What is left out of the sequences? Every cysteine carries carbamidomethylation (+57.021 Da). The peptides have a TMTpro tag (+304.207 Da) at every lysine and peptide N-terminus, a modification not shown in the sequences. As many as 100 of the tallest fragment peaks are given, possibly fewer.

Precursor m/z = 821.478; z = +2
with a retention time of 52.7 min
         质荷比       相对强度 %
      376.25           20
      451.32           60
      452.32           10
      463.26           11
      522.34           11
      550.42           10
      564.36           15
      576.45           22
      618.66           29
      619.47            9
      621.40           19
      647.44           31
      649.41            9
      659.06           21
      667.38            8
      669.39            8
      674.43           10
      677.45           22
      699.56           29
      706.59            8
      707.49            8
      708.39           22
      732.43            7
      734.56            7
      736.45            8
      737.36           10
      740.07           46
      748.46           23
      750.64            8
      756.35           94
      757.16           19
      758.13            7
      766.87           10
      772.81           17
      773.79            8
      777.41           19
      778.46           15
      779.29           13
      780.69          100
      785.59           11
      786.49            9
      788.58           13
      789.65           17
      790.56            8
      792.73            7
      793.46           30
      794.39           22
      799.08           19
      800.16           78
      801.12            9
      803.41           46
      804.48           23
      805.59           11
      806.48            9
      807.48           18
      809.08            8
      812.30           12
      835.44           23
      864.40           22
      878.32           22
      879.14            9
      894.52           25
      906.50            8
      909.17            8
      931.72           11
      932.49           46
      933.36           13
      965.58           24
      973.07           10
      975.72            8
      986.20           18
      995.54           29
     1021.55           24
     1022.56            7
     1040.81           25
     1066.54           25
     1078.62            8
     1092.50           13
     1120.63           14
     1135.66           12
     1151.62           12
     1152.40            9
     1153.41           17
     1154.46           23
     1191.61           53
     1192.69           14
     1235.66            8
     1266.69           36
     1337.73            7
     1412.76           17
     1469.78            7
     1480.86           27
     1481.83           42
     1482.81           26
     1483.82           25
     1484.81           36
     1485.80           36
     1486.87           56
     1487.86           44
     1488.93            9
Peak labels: 451.32 y1; 522.34 y2; 621.40 y3; 736.45 y4; 894.52 y6; 965.58 y7; 1078.62 y8; 1135.66 y9; 1266.69 y10; 376.25 b1; 564.36 b3; 677.45 b4; 748.46 b5; 906.50 b7; 1021.55 b8; 1120.63 b9; 1191.61 b10; 649.41 a4; 452.32 y1+i; 1022.56 b8+i; 1192.69 b10+i
Leading candidate: AMGIAGTDVAK, 0.99
Formula: C59[13C]14H126N14[15N]4O21S; Theoretical neutral mass: 1640.9417 Da; Explained intensity: 21%; Bonds covered: 9 of 10; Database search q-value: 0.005; Specificity: one end was not made by the enzyme; Residues whose order the peaks leave open: G6-T7

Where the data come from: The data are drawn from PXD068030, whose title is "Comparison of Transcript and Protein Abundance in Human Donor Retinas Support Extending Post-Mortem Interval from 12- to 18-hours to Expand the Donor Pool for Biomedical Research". In terms of species, the sample is from Homo sapiens. Sample conditions: material: retina (macular punch inferior to fovea); mixed in multiplex: post-mortem interval 12 h and 18 h, 7 donors; fraction: high pH fraction 28% acetonitrile. Enzymatic digestion was performed using trypsin. Acquisition: CID on Orbitrap Eclipse. MS2 resolution: low (0.5 m/z tolerance).